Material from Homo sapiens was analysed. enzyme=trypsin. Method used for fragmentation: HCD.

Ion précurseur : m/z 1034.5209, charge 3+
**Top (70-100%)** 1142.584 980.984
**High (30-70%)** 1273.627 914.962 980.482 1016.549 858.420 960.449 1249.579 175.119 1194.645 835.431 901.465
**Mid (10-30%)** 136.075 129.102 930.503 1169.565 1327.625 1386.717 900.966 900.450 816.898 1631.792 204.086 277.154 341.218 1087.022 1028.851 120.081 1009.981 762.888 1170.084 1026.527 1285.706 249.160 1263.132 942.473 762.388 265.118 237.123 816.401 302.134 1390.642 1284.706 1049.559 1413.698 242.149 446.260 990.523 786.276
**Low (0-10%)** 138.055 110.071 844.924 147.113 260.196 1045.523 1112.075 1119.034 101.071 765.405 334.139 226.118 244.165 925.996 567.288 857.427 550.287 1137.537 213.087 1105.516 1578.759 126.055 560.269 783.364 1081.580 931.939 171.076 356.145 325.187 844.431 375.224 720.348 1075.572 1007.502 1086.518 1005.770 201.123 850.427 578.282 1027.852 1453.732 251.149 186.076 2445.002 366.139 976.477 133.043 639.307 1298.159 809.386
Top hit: LYTEAWDKDKTQVHIMPDTPEIMLAR (0.99)
Chemical formula: C138H217N35O42S2
Calculated mass: 3100.5362 Da
Precursor mass error: +1.5 ppm
Protein match: Nebulin (NEB, P20929)
Location: 3451-3476
Taxon: Homo sapiens
Observed mass: 3100.541 Da
Order not shown by the fragments: L1-Y2, T3-E4, W6-D7, K8-D9, K10-V13, T19-A25
Peak assignments: 175.119 y1; 930.503 y8; 1045.523 y9; 1142.584 y10; 1273.627 y11; 1386.717 y12; 762.388 y13++; 990.523 y17++; 1112.075 y19++; 1298.159 y22++; 942.473 y24+++; 277.154 b2; 578.282 b5; 1578.759 b13; 858.420 b14++; 914.962 b15++; 980.482 b16++; 1086.518 b18++; 560.269 b5-H2O; 249.160 a2; 550.287 a5; 1028.851 prec-NH3+++; 302.134 int(TEA); 101.071 imm Q; 110.071 imm H; 136.075 imm Y; 762.888 y13++ isotope; 980.984 b16++ isotope